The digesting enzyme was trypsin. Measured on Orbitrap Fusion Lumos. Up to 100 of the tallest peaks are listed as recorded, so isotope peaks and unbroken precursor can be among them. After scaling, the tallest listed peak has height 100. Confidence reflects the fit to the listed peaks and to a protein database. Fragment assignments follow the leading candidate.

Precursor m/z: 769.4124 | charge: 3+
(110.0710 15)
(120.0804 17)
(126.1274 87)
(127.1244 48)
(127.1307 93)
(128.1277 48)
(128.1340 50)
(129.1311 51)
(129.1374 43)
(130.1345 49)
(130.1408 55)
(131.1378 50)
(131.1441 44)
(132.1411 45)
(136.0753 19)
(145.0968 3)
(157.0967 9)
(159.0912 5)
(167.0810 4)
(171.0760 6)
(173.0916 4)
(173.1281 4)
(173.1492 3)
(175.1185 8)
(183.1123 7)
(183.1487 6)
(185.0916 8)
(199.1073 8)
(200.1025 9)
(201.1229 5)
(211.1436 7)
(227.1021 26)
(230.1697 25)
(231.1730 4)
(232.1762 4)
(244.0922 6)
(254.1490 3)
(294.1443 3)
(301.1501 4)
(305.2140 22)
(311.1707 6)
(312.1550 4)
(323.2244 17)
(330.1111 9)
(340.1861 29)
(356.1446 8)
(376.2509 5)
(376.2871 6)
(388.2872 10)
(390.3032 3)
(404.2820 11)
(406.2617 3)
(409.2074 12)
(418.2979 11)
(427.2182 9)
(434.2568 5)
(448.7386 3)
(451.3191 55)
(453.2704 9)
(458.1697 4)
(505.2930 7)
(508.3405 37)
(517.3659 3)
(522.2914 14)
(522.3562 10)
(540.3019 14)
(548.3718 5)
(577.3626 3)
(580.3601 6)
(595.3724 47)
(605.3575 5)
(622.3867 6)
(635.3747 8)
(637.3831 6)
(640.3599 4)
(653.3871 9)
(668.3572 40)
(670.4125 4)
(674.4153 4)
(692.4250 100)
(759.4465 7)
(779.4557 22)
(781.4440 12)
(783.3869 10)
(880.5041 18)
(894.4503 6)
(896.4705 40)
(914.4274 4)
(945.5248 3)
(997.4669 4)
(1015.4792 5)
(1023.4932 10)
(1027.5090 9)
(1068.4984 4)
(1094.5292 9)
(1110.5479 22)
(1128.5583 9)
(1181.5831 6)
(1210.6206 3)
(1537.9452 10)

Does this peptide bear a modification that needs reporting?
Yes - a TMTpro tag on K19.

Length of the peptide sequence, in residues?
A total of 19 residues.

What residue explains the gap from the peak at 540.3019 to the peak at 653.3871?
Between the peaks lies a gap of 113.0852, matching leucine or isoleucine (L/I), for which the residue mass is 113.0841.

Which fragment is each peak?
126.1274 reporter, 127.1244 reporter, 127.1307 reporter, 128.1277 reporter, 128.1340 reporter, 129.1311 reporter, 129.1374 reporter, 130.1345 reporter, 130.1408 reporter, 131.1378 reporter, 131.1441 reporter, 132.1411 reporter, 145.0968 internal TA-CO, 157.0967 internal SP-CO, 167.0810 internal SP-H2O, 173.0916 internal TA, 173.1281 internal IS-CO, 183.1123 internal IS-H2O, 183.1487 a2, 185.0916 internal SP, 199.1073 internal PE-CO, 200.1025 internal AQ, 201.1229 internal IS, 211.1436 b2, 227.1021 internal PE, 244.0922 internal QD, 301.1501 internal TAQ, 305.2140 whole tag, 340.1861 b3, 427.2182 internal PEIS, 451.3191 y1, 453.2704 b4, 508.3405 y2, 522.2914 b5-H2O, 540.3019 b5, 577.3626 y3-H2O, 595.3724 y3, 635.3747 b6-H2O, 640.3599 y10²⁺, 653.3871 b6, 668.3572 internal PEISIQ, 674.4153 y4-H2O, 692.4250 y4, 779.4557 y5, 781.4440 b7, 880.5041 y6, 896.4705 b8, 1027.5090 b9, 1110.5479 b10-H2O, 1128.5583 b10, 1181.5831 b11-H2O

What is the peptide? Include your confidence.
IPEISIQDMTAQVTSPSGK[TMTpro] [very strong]

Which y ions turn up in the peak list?
y1, y2, y3, y4, y5, y6 and y10.

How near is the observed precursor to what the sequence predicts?
Taking 769.4126 as the calculated m/z, the error equals -0.3 ppm.

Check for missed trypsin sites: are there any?
None present.